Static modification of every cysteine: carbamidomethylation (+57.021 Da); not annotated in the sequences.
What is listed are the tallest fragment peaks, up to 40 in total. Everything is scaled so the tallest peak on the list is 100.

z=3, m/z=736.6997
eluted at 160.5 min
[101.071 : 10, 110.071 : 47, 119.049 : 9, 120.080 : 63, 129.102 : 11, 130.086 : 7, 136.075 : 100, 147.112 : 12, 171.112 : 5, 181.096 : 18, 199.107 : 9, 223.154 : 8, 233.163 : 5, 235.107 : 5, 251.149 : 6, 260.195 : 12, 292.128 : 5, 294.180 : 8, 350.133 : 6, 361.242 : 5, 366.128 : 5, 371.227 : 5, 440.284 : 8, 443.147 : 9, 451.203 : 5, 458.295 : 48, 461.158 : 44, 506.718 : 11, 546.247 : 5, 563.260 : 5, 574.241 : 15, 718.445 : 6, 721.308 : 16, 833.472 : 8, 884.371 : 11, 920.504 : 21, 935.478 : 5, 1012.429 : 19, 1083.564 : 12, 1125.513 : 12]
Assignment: CYHIFYQLYSDFIPTLK
Assignment confidence: secure
Theoretical neutral mass: 2207.0761 Da | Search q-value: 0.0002 | Precursor neutral mass: 2207.077 Da
Assigned peaks: Q immonium = 101.071, H immonium = 110.071, F immonium = 120.080, y1-H2O = 129.102, y1-NH3 = 130.086, Y immonium = 136.075, y1 = 147.112, PT-CO internal = 171.112, PT-H2O internal = 181.096, PT internal = 199.107, HI-CO internal = 223.154, HI internal = 251.149, y2 = 260.195, YQ internal = 292.128, SDF internal = 350.133, y3 = 361.242, YSD internal = 366.128, y4-H2O = 440.284, b3-H2O = 443.147, y4 = 458.295, b3 = 461.158, b7++ = 506.718, a4 = 546.247, b8++ = 563.260, b4 = 574.241, y6 = 718.445, b5 = 721.308, y7 = 833.472, b6 = 884.371, y8 = 920.504, b7 = 1012.429, y9 = 1083.564, b8 = 1125.513

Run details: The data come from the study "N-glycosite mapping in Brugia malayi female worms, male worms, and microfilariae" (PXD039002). Source species: Brugia malayi. Sample details: material: microfilariae; time: microfilariae; treatment: PNGase F deglycosylation in 18O water; extract: total tryptic peptides (no enrichment). The peptides result from digestion with trypsin. Which instrument and fragmentation? Q Exactive and HCD.